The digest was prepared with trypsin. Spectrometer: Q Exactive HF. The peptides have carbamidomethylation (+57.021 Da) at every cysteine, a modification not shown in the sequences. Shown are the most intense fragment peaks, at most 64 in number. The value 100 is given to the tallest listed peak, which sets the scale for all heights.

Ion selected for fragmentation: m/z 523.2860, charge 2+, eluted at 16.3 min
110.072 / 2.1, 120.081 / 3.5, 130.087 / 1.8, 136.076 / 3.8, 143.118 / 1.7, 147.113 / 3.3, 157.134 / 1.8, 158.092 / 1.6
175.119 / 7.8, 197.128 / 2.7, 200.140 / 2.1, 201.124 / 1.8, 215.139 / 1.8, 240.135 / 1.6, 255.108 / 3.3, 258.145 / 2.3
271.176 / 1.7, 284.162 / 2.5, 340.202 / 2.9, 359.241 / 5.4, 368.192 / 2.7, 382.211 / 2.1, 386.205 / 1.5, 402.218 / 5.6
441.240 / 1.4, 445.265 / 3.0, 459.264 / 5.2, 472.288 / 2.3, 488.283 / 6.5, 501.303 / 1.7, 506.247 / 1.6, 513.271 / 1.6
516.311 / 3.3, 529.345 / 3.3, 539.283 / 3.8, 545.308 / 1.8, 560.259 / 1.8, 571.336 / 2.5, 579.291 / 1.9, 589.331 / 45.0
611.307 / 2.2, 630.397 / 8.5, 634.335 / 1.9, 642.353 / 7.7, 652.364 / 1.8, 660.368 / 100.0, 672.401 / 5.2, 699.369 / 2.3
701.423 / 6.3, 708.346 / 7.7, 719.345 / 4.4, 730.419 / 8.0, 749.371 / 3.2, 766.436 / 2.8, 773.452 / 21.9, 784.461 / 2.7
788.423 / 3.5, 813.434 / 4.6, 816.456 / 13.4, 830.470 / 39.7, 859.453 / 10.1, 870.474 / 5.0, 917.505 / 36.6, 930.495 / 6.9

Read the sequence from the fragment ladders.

The uncharged mass of the precursor at m/z 523.2860 (2+) is 1044.557 Da.

From a start of water plus a proton (19.018), the y ions read from the C-terminal end:
y1 175.119: +156.101 = R
y3 359.241: +184.122 = possibly A + L/I
y4 488.283: +129.042 = E
y5 589.331: +101.048 = T
y6 660.368: +71.037 = A
y7 773.452: +113.084 = L/I
y8 830.470: +57.018 = G
y9 917.505: +87.035 = S
Taking the last y ion from MH+ leaves 128.06 = possibly Q, or A + G

Sequence with mass gaps: {128.06}SGLATE{184.122}R. L is written for L/I.

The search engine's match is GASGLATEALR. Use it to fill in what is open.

128.06 = GA (calculated 128.059)
184.122 = AL (calculated 184.121)
The peptide's calculated mass is 1044.556 Da.

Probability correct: 0.99
Ion assignments: y1 at 175.119 | y3 at 359.241 | y4 at 488.283 | y5 at 589.331 | y6 at 660.368 | y7 at 773.452 | y8 at 830.470 | y9 at 917.505 | b5 at 386.205 | y1-NH3 at 158.092 | y2-NH3 at 271.176 | y6-H2O at 642.353 | b4-H2O at 255.108 | b5-H2O at 368.192 | int. SGL-H2O at 240.135 | int. SGL at 258.145